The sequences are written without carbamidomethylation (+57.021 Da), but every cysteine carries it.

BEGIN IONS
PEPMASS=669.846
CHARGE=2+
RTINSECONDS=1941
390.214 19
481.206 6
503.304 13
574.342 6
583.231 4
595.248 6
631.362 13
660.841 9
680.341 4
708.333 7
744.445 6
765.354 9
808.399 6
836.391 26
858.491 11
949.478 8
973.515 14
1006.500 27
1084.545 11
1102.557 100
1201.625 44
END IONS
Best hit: HVEDNLGALGWK
Conf.: near certain
Mods: none
Matched intensity: 99%
Bond coverage: 10 of 11
Precursor neutral mass: 1337.677 Da
Residues the ladder does not order: W11-K12
Labelled peaks: 390.214 y3, 503.304 y4, 574.342 y5, 631.362 y6, 744.445 y7, 858.491 y8, 973.515 y9, 1102.557 y10, 1201.625 y11, 481.206 b4, 595.248 b5, 708.333 b6, 765.354 b7, 836.391 b8, 949.478 b9, 1006.500 b10, 1084.545 y10-18, 680.341 a6, 808.399 a8, 660.841 prec-18(2+)

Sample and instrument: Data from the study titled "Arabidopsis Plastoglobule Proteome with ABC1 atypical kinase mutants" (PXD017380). The origin of the sample is Arabidopsis thaliana. Recorded for this sample: strain: Col-0; time: 2.5 weeks growth; medium: soil, 16 hour photoperiod. Proteins were digested with trypsin. The instrument in this experiment was Q Exactive.